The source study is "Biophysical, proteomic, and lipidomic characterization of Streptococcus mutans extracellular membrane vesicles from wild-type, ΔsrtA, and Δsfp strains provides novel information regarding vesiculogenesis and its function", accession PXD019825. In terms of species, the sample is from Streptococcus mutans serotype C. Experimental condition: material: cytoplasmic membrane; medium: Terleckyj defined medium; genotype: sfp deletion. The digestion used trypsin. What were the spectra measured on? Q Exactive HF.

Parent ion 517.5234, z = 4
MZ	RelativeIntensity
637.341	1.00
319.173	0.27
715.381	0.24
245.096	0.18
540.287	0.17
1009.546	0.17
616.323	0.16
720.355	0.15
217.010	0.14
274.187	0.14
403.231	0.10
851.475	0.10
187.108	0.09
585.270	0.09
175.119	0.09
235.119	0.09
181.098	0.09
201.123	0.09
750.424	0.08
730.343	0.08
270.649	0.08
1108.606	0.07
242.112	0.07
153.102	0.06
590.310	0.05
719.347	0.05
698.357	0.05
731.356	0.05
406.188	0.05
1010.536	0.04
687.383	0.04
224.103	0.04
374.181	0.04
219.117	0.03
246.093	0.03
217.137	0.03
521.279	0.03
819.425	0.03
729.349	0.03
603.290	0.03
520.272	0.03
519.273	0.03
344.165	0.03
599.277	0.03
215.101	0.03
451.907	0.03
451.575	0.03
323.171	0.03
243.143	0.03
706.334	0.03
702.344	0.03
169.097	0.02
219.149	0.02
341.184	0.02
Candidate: KNMIEVPM[Oxidation]VGTTIPHEVR [0.99]
Elemental formula: C89H151N25O27S2; Theoretical neutral mass: 2066.0653 Da; Bond coverage: 13 of 17; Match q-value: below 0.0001; Protein's organism: Streptococcus mutans; Measured neutral mass: 2066.064 Da; Order taken from the database: K1-N2, I4-E5, P7-M8, G10-T11
Marked peaks: 175.12 (y1), 274.19 (y2), 403.23 (y3), 540.29 (y4), 270.65 (y4++), 637.34 (y5), 319.17 (y5++), 750.42 (y6), 851.48 (y7), 1009.55 (y9), 1108.61 (y10), 451.58 (y12+++), 243.14 (b2), 374.18 (b3), 616.32 (b5), 715.38 (b6), 599.28 (b5-NH3), 698.36 (b6-NH3), 687.38 (a6), 235.12 (int(PH)), 245.10 (int(PM[Oxidation])), 246.09 (int(NM)), 344.17 (int(VPM[Oxidation])), 451.91 (y12+++ isotope)
Probably co-isolated: GKDDAELVEALC[Carbamidomethyl]AR, charge 3, m/z 516.26; its peaks: 406.19 (y3), 519.27 (y4), 590.31 (y5), 719.35 (y6)